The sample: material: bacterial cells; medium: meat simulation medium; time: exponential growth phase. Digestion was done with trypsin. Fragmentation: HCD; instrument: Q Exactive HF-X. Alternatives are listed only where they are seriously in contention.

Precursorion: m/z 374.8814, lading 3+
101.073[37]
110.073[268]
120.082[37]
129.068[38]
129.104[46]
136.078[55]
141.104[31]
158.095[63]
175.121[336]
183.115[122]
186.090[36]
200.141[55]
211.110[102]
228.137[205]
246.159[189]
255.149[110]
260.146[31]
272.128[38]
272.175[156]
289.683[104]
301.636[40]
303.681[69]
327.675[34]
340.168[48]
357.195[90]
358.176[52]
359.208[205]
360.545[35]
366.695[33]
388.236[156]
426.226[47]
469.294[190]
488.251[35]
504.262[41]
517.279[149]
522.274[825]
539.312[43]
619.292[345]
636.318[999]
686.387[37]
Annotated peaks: y_1+ = 175.121, imm H = 110.073, b_4+ = 469.294, y_4+ = 388.236, y_5+ = 517.279, b_5++ = 303.681, y_1-NH3+ = 158.095, y_6++ = 327.675
Putative peptide: (+43.01)-RVIGHEGVGR, 0.35; anything else, 0.65
Measured neutral mass: 1121.622 Da